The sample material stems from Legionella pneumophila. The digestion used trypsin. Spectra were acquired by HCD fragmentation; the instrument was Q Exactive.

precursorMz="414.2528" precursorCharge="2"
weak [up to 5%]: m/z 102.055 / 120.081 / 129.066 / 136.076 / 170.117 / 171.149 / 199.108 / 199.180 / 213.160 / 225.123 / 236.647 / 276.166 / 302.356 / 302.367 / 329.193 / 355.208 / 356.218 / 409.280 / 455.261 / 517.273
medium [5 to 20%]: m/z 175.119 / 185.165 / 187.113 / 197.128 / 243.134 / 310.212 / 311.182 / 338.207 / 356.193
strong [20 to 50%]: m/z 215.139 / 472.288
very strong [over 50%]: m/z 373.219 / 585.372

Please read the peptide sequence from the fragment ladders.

The 2+ precursor ion, m/z 414.2528, has neutral mass 826.491 Da.

Starting from water plus a proton (19.018), the y series reads from the C-terminus:
y1 175.119: +156.101 = R
y2 276.166: +101.047 = T
y3 373.219: +97.053 = P
y4 472.288: +99.069 = V
y5 585.372: +113.084 = L/I
Remaining mass between the last y ion and MH+: 242.13 = a gap that fits E + L/I, or K + N (order open)

Here is the b series, read from the N-terminus and starting from a proton (1.007):
b2 243.134: +242.127 = a gap that fits E + L/I, or K + N (order open)
b3 356.218: +113.084 = L/I

Partial sequence: {242.127}LVPTR. Each L may be isoleucine.

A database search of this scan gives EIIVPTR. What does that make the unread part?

242.127: EI, 242.127 by calculation
The peptide's calculated mass is 826.491 Da.

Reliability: very strong, 99%
Peak annotations: [(102.055, "a(1)"), (175.119, "y(1)"), (185.165, "internal IV-CO"), (197.128, "internal VP"), (199.108, "internal PT"), (213.160, "internal IV"), (215.139, "a(2)"), (225.123, "b(2)-H2O"), (236.647, "y(4)++"), (243.134, "b(2)"), (276.166, "y(2)"), (310.212, "internal IVP"), (338.207, "b(3)-H2O"), (355.208, "y(3)-H2O"), (356.193, "y(3)-NH3"), (356.218, "b(3)"), (373.219, "y(3)"), (455.261, "y(4)-NH3"), (472.288, "y(4)"), (585.372, "y(5)")]